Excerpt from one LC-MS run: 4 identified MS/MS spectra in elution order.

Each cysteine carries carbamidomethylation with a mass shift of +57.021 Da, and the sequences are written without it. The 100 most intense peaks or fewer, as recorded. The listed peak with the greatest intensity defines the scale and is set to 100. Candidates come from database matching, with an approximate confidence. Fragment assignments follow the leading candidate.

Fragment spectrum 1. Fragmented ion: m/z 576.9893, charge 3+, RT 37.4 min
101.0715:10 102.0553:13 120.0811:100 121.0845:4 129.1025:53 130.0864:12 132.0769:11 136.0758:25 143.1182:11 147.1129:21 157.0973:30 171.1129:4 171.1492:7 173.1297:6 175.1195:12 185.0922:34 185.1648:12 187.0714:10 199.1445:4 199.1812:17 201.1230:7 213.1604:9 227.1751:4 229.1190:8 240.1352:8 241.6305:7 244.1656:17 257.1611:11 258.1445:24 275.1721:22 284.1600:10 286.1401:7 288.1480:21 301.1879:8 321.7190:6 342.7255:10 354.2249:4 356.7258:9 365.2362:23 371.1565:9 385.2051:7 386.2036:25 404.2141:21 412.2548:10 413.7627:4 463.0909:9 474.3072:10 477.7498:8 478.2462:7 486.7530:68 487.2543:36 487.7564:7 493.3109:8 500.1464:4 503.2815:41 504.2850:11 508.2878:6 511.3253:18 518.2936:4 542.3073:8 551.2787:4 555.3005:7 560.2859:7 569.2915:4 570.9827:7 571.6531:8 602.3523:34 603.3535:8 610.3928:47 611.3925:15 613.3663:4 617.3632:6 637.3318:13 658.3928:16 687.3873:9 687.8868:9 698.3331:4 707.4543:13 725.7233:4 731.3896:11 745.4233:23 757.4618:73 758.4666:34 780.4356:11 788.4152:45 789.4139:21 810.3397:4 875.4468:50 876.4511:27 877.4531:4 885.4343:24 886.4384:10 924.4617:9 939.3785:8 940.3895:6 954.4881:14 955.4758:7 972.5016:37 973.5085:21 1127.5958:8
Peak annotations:
m/z 147.1129: y1
m/z 275.1721: y2
m/z 404.2141: y3
m/z 503.2815: y4
m/z 602.3523: y5
m/z 731.3896: y6
m/z 788.4152: y7
m/z 875.4468: y8
m/z 972.5016: y9
m/z 486.7530: y9^2
m/z 560.2859: y10^2
m/z 185.0922: b2
m/z 284.1600: b3
m/z 412.2548: b4
m/z 511.3253: b5
m/z 610.3928: b6
m/z 757.4618: b7
m/z 1127.5958: b11
m/z 129.1025: y1-H2O
m/z 130.0864: y1-NH3
m/z 257.1611: y2-H2O
m/z 258.1445: y2-NH3
m/z 386.2036: y3-H2O
m/z 954.4881: y9-H2O
m/z 955.4758: y9-NH3
m/z 477.7498: y9-H2O^2
m/z 551.2787: y10-H2O^2
m/z 493.3109: b5-H2O
m/z 555.3005: b11-H2O^2
m/z 157.0973: a2
m/z 570.9827: precursor-H2O^3
m/z 171.1492: int VV-CO
m/z 187.0714: int GE
m/z 199.1445: int VV
m/z 201.1230: int EV-CO
m/z 229.1190: int EV
m/z 286.1401: int GEV
m/z 371.1565: int PSGE
m/z 385.2051: int GEVV
m/z 474.3072: int KVVF
m/z 569.2915: int PSGEVV
m/z 101.0715: Imm-Q
m/z 102.0553: Imm-E
m/z 120.0811: Imm-F
m/z 121.0845: Imm-F M+1
m/z 487.2543: y9^2 M+1
m/z 487.7564: y9^2 M+2
m/z 504.2850: y4 M+1
m/z 603.3535: y5 M+1
m/z 611.3925: b6 M+1
m/z 758.4666: b7 M+1
m/z 789.4139: y7 M+1
m/z 876.4511: y8 M+1
m/z 877.4531: y8 M+2
m/z 973.5085: y9 M+1
Best hit: SPVKVVFPSGEVVEQK
P(correct): 0.99
Share of listed intensity explained: 72%

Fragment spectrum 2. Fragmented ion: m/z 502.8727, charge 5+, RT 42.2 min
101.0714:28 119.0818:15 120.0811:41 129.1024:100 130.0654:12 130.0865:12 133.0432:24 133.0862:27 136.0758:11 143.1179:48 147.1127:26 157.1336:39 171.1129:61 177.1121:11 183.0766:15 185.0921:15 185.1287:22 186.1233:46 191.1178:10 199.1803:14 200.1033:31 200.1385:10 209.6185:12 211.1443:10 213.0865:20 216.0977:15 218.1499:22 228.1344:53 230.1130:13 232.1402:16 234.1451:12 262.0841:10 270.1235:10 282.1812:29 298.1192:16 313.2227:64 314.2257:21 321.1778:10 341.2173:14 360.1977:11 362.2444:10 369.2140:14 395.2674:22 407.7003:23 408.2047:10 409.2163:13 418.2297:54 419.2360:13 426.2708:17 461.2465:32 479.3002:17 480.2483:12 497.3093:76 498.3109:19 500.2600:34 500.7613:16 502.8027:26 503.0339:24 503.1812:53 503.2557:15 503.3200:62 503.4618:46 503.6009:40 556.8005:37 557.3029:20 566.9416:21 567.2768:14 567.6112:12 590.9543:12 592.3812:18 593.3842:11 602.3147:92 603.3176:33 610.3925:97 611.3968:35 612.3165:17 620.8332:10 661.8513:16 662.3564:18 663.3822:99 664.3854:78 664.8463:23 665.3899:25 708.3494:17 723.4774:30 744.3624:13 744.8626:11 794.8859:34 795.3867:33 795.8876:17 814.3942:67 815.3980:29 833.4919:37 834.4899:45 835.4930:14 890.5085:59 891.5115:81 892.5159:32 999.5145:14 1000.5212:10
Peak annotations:
m/z 147.1127: y1
m/z 234.1451: y2
m/z 321.1778: y3
m/z 418.2297: y4
m/z 209.6185: y4^2
m/z 602.3147: y6
m/z 814.3942: y8
m/z 407.7003: y8^2
m/z 999.5145: y10
m/z 500.2600: y10^2
m/z 556.8005: y11^2
m/z 620.8332: y12^2
m/z 744.3624: y14^2
m/z 794.8859: y15^2
m/z 426.2708: b4
m/z 497.3093: b5
m/z 610.3925: b6
m/z 723.4774: b7
m/z 362.2444: b7^2
m/z 129.1024: y1-H2O
m/z 130.0865: y1-NH3
m/z 612.3165: y12-NH3^2
m/z 479.3002: b5-H2O
m/z 592.3812: b6-H2O
m/z 282.1812: int PLA
m/z 369.2140: int SPLA
m/z 395.2674: int PLAL
m/z 101.0714: Imm-Q
m/z 133.0432: Imm-C(cam)
m/z 408.2047: y8^2 M+1
m/z 419.2360: y4 M+1
m/z 498.3109: b5 M+1
m/z 500.7613: y10^2 M+1
m/z 557.3029: y11^2 M+1
m/z 593.3842: b6-H2O M+1
m/z 603.3176: y6 M+1
m/z 611.3968: b6 M+1
m/z 744.8626: y14^2 M+1
m/z 795.3867: y15^2 M+1
m/z 795.8876: y15^2 M+2
m/z 815.3980: y8 M+1
m/z 1000.5212: y10 M+1
Best hit: KSPLALLAQTCSQIGKPDPSPSSK
P(correct): 0.99
Share of listed intensity explained: 42%

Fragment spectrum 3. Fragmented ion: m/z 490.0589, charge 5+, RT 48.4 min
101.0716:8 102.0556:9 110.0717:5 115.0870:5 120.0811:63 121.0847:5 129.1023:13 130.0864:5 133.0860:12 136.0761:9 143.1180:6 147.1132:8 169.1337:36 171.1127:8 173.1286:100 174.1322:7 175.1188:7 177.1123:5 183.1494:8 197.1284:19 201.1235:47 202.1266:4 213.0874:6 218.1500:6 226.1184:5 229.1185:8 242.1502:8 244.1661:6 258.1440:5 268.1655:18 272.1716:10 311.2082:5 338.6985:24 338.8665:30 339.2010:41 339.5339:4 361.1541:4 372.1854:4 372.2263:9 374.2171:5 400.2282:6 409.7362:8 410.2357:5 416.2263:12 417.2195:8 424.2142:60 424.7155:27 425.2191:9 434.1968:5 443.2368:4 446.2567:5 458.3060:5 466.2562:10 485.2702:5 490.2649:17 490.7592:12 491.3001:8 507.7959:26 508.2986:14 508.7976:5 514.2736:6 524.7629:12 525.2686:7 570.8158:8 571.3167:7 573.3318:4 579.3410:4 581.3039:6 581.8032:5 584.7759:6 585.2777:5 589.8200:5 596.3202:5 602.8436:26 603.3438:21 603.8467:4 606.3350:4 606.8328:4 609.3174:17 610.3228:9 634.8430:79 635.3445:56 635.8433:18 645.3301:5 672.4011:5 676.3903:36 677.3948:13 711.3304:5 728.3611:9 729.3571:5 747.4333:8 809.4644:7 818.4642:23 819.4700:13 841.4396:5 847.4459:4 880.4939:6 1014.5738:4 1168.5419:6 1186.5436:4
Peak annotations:
m/z 175.1188: y1
m/z 272.1716: y2
m/z 466.2562: y4
m/z 579.3410: y5
m/z 676.3903: y6
m/z 338.6985: y6^2
m/z 747.4333: y7
m/z 374.2171: y7^2
m/z 818.4642: y8
m/z 409.7362: y8^2
m/z 1014.5738: y10
m/z 507.7959: y10^2
m/z 338.8665: y10^3
m/z 372.1854: b3
m/z 485.2702: b4
m/z 728.3611: b6
m/z 841.4396: b7
m/z 226.1184: b2-NH3
m/z 711.3304: b6-NH3
m/z 1168.5419: b10-H2O
m/z 584.7759: b10-H2O^2
m/z 242.1502: int VAA
m/z 268.1655: int PVA
m/z 339.2010: int PVAA
m/z 101.0716: Imm-Q
m/z 102.0556: Imm-E
m/z 110.0717: Imm-H
m/z 120.0811: Imm-F
m/z 121.0847: Imm-F M+1
m/z 410.2357: y8^2 M+1
m/z 508.2986: y10^2 M+1
m/z 508.7976: y10^2 M+2
m/z 585.2777: b10-H2O^2 M+1
m/z 677.3948: y6 M+1
m/z 819.4700: y8 M+1
Best hit: NKEIQDLEESFVPVAAPLGHPR
P(correct): 0.99
Share of listed intensity explained: 34%

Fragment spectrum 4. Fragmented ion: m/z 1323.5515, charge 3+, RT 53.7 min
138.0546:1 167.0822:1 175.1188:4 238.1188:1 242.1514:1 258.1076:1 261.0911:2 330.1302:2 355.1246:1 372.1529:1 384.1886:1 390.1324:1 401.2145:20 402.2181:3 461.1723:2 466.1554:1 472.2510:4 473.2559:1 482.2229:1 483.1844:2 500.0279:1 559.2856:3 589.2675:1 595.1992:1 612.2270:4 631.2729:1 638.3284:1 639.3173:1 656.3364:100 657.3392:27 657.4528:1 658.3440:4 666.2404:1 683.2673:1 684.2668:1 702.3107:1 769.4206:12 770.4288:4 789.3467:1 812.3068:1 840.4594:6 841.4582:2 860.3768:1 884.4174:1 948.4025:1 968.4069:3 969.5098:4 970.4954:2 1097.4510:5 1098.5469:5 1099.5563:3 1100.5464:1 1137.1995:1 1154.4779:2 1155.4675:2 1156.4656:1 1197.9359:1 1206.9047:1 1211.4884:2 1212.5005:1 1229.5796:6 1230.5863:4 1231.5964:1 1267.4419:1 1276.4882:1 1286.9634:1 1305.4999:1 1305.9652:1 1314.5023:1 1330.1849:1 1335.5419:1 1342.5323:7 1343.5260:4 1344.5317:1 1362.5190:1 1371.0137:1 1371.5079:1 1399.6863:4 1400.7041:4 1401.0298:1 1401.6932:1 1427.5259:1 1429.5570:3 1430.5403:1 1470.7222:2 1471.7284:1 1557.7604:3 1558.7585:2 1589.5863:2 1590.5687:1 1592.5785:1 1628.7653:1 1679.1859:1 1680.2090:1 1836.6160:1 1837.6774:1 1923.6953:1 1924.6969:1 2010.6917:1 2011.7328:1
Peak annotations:
m/z 175.1188: y1
m/z 401.2145: y3
m/z 472.2510: y4
m/z 559.2856: y5
m/z 656.3364: y6
m/z 769.4206: y7
m/z 840.4594: y8
m/z 969.5098: y9
m/z 1098.5469: y10
m/z 1229.5796: y11
m/z 1399.6863: y13
m/z 1470.7222: y14
m/z 1557.7604: y15
m/z 355.1246: b3
m/z 483.1844: b4
m/z 612.2270: b5
m/z 683.2673: b6
m/z 812.3068: b7
m/z 968.4069: b8
m/z 1097.4510: b9
m/z 1154.4779: b10
m/z 1211.4884: b11
m/z 1342.5323: b12
m/z 1429.5570: b13
m/z 1589.5863: b14
m/z 1923.6953: b17
m/z 384.1886: y3-NH3
m/z 638.3284: y6-H2O
m/z 639.3173: y6-NH3
m/z 466.1554: b4-NH3
m/z 595.1992: b5-NH3
m/z 666.2404: b6-NH3
m/z 1197.9359: b23-NH3^2
m/z 1276.4882: b25-H2O^2
m/z 1427.5259: b28-NH3^2
m/z 242.1514: int AGL
m/z 258.1076: int QE
m/z 261.0911: int ME
m/z 330.1302: int EAE
m/z 372.1529: int ENQ
m/z 390.1324: int MEE
m/z 461.1723: int MEEA
m/z 482.2229: int PSAPE
m/z 402.2181: y3 M+1
m/z 473.2559: y4 M+1
m/z 657.3392: y6 M+1
m/z 658.3440: y6 M+2
m/z 684.2668: b6 M+1
m/z 770.4288: y7 M+1
m/z 841.4582: y8 M+1
m/z 1099.5563: y10 M+1
m/z 1212.5005: b11 M+1
m/z 1230.5863: y11 M+1
m/z 1231.5964: y11 M+2
m/z 1343.5260: b12 M+1
m/z 1344.5317: b12 M+2
m/z 1471.7284: y14 M+1
m/z 1558.7585: y15 M+1
m/z 1924.6969: b17 M+1
Best hit: [Gln->pyro-Glu]-QENQEAEREGGMSCSCSSGSGEASAGLMEEALPSAPER
P(correct): 0.99
Share of listed intensity explained: 89%

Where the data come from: Species sampled: Homo sapiens. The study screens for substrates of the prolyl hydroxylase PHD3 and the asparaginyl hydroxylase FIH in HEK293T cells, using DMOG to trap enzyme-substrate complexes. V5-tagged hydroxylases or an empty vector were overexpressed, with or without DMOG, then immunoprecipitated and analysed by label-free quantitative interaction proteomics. Digestion was done with trypsin. Spectra were acquired by HCD fragmentation.